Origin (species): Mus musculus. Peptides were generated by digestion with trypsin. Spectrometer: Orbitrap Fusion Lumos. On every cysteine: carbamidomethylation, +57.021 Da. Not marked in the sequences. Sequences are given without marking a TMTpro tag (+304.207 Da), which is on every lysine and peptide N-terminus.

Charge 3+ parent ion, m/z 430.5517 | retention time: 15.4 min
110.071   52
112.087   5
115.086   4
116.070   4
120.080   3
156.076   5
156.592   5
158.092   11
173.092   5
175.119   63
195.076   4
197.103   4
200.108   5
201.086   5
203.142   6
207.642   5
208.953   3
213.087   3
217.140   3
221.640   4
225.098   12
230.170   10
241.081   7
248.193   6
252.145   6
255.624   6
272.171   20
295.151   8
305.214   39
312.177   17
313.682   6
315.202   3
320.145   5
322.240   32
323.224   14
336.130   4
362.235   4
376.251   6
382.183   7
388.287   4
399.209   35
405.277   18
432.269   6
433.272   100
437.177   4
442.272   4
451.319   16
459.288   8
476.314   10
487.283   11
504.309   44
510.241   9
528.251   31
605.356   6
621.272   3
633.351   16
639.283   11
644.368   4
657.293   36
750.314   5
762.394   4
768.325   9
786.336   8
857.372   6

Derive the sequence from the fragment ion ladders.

In neutral form, the 3+ precursor at m/z 430.5517 has a mass of 1288.633 Da.

Take water plus a proton (19.018) as the start and read the y series from the C-terminus:
y1 175.119: +156.101 = R
y2 312.177: +137.058 = H
y3 399.209: +87.032 = S
y4 528.251: +129.042 = E
y5 657.293: +129.042 = E
y6 786.336: +129.043 = E
y7 857.372: +71.036 = A
Subtract the last y ion from the whole peptide (MH+): 432.27 = Q with the terminal +304.21

b series (read from the N-terminus; start 1.007, a proton):
b1 433.272: +432.265 = Q with the terminal +304.21
b2 504.309: +71.037 = A
b3 633.351: +129.042 = E
b4 762.394: +129.043 = E

The match is QAEEESHR (calculated mass 1288.633 Da).

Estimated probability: 0.99
Ion assignments:
mz,ion
110.071,H immonium
112.087,R-NH3 immonium
156.592,y2^2+
158.092,y1-NH3
173.092,AE-CO internal
175.119,y1
197.103,SH-CO internal
200.108,y3^2+
201.086,AE internal
225.098,SH internal
255.624,y4-H2O^2+
295.151,y2-NH3
305.214,tag ion
312.177,y2
320.145,y5-H2O^2+
382.183,y3-NH3
399.209,y3
405.277,a1
433.272,b1
476.314,a2
487.283,b2-NH3
504.309,b2
510.241,y4-H2O
528.251,y4
605.356,a3
633.351,b3
639.283,y5-H2O
657.293,y5
762.394,b4
768.325,y6-H2O
786.336,y6
857.372,y7